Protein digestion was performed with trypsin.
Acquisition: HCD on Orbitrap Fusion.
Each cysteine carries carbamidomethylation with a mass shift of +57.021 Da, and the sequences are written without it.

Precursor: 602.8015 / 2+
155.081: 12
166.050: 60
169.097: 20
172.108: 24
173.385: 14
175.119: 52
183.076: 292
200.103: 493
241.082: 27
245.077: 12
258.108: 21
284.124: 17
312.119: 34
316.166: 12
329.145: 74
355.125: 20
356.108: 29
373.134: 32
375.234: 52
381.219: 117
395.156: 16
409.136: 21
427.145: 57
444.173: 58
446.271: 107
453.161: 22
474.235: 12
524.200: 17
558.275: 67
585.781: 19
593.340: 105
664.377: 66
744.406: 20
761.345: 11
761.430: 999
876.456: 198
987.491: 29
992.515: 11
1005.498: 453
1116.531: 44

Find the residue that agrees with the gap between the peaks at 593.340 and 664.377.
The match is alanine (A): gap 71.037, residue mass 71.037.

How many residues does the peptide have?
Number of residues: 11.

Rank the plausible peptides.
AQEDPAFASIR
Confidence: very high, 99%
Also possible: nothing close

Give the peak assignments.
- 169.097: int PA
- 172.108: a2
- 175.119: y1
- 183.076: b2-17
- 200.103: b2
- 245.077: int ED
- 258.108: int QE
- 284.124: int DPA
- 312.119: b3-17
- 316.166: int PAF
- 329.145: b3
- 355.125: int QED-18
- 373.134: int QED
- 375.234: y3
- 381.219: y7^2+
- 427.145: b4-17
- 444.173: b4
- 446.271: y4
- 474.235: int PAFAS
- 524.200: b5-17
- 558.275: y10-18^2+
- 593.340: y5
- 664.377: y6
- 744.406: y7-17
- 761.430: y7
- 876.456: y8
- 987.491: y9-18
- 1005.498: y9
- 1116.531: y10-17

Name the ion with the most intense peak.
You are looking at y7 at m/z 761.430, which corresponds to the last 7 residues (PAFASIR), charge 1+.